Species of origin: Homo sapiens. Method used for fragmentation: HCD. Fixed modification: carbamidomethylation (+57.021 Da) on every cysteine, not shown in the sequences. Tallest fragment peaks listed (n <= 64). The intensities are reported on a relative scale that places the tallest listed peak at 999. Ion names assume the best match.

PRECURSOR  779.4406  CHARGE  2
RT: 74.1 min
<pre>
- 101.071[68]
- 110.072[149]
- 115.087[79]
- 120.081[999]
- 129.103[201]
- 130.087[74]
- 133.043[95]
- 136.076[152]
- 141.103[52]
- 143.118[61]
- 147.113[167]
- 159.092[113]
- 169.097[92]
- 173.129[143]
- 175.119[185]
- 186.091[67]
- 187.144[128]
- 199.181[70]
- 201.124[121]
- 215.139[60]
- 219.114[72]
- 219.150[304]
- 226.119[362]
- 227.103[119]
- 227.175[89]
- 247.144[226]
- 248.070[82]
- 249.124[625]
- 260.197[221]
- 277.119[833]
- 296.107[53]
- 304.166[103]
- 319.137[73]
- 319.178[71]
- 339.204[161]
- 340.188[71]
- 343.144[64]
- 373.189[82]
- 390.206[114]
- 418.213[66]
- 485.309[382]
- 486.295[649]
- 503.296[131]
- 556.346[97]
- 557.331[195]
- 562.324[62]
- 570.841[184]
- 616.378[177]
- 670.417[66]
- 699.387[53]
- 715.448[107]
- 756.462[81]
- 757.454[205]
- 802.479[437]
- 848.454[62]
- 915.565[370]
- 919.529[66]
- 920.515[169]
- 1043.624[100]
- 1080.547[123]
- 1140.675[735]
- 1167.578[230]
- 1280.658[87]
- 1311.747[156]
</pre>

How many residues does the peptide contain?
The peptide has 15 residues.

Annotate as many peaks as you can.
175.119  y1 +R
503.296  y5
616.378  y6 +I
715.448  y7 +V
802.479  y8 +S
915.565  y9 +L
1043.624  y10 +Q
1140.675  y11 +P
570.841  y11²⁺
1311.747  y13 +GN
247.144  b2 +VF
304.166  b3 +G
418.213  b4 +N
562.324  y11-NH3²⁺
219.150  a2
339.204  PQL internal
101.071  Q immonium
120.081  F immonium

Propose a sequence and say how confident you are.
VFGNPQLSVIALGSR, 0.99
Likely also present: FELSCYSLAPQIK, charge 2, m/z 778.40; its peaks: y1 147.113, y2 260.197, b2 277.119, b3 390.206, y4 485.309, y5 556.346, y7 756.462, y8 919.529